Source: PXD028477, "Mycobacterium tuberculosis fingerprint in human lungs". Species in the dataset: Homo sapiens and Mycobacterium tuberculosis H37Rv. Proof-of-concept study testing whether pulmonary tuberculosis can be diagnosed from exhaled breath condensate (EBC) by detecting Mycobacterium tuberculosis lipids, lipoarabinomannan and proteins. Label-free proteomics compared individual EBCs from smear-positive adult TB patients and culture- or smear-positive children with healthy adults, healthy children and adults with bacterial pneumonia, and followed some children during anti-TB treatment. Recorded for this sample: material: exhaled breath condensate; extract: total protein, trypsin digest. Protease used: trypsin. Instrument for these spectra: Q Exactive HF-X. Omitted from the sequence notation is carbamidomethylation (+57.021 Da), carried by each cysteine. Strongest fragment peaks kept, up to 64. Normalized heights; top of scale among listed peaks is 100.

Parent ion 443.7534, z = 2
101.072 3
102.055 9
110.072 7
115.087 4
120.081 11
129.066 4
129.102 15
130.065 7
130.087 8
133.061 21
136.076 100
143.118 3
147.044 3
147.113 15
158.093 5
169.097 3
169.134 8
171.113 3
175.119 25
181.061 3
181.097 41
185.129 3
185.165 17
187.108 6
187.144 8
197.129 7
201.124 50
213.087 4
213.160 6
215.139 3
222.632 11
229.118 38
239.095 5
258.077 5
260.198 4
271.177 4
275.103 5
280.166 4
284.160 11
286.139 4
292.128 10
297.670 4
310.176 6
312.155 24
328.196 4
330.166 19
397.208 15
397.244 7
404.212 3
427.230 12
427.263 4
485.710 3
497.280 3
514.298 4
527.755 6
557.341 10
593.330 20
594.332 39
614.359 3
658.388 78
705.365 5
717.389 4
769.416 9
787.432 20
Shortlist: {"VETIPATR": "secure"}
Formula: C38H67N11O13
Calculated mass: 885.4920 Da
Bond coverage: 5 of 7
Taxon: Mycobacterium tuberculosis
Peak identities: 102.055: immonium E, 158.093: y1-NH3, 169.097: int(PA), 175.119: y1, 187.144: int(TI-CO), 197.129: int(TI-H2O), 201.124: a2, 215.139: int(TI), 222.632: y4++, 229.118: b2, 312.155: b3-H2O, 330.166: b3, 427.230: y4-NH3, 557.341: y5, 593.330: b6-H2O, 658.388: y6, 769.416: y7-H2O, 787.432: y7